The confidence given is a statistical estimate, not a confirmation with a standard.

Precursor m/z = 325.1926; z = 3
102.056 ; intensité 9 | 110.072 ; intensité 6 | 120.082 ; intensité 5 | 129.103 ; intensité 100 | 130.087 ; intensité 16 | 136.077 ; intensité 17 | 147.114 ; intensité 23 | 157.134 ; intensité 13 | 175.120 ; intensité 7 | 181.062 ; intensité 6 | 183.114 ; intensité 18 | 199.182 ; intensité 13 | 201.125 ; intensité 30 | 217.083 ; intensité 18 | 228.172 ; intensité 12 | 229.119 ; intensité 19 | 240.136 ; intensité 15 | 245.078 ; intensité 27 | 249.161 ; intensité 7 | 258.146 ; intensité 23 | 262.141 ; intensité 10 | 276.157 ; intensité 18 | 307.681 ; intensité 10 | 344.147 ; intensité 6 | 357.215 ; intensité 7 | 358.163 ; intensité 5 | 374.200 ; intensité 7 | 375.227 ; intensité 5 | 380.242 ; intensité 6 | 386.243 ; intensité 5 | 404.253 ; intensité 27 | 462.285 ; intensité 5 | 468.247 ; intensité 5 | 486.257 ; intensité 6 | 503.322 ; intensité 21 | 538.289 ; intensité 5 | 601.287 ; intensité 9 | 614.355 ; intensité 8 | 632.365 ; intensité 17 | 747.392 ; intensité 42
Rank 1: ILDEVKEK 0.99
Modified residues: none
Formula: C43H76N10O15
Theoretical neutral mass: 972.5492 Da
Precursor mass error: +7.0 ppm
Cleavages seen: 6 of 7
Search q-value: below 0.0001
Source protein: Heat shock protein 60, mitochondrial (HSP60, O74261)
Measured neutral mass: 972.556 Da
Peaks accounted for:
102.056 ; intensité 9 immonium E | 110.072 ; intensité 6 none | 120.082 ; intensité 5 none | 129.103 ; intensité 100 y1-H2O | 130.087 ; intensité 16 y1-NH3 | 136.077 ; intensité 17 none | 147.114 ; intensité 23 y1 | 157.134 ; intensité 13 none | 175.120 ; intensité 7 none | 181.062 ; intensité 6 none | 183.114 ; intensité 18 none | 199.182 ; intensité 13 a2 | 201.125 ; intensité 30 none | 217.083 ; intensité 18 none | 228.172 ; intensité 12 none | 229.119 ; intensité 19 none | 240.136 ; intensité 15 none | 245.078 ; intensité 27 none | 249.161 ; intensité 7 none | 258.146 ; intensité 23 y2-H2O | 262.141 ; intensité 10 none | 276.157 ; intensité 18 y2 | 307.681 ; intensité 10 y5-H2O++ | 344.147 ; intensité 6 internal-DEV | 357.215 ; intensité 7 internal-EVK | 358.163 ; intensité 5 internal-LDE | 374.200 ; intensité 7 y6++ | 375.227 ; intensité 5 none | 380.242 ; intensité 6 none | 386.243 ; intensité 5 y3-H2O | 404.253 ; intensité 27 y3 | 462.285 ; intensité 5 none | 468.247 ; intensité 5 none | 486.257 ; intensité 6 internal-EVKE | 503.322 ; intensité 21 y4 | 538.289 ; intensité 5 none | 601.287 ; intensité 9 none | 614.355 ; intensité 8 y5-H2O | 632.365 ; intensité 17 y5 | 747.392 ; intensité 42 y6

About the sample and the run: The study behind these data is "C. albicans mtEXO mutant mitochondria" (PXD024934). Taxonomy: Candida albicans. Isolated mitochondria; filter-aided sample preparation with trypsin digestion on 30 kDa spin filters; LC-MS/MS on an LTQ Orbitrap Elite. The sample: material: isolated mitochondria; extract: FASP trypsin digest. Digestion: trypsin. Run on LTQ Orbitrap Elite, fragmented with HCD.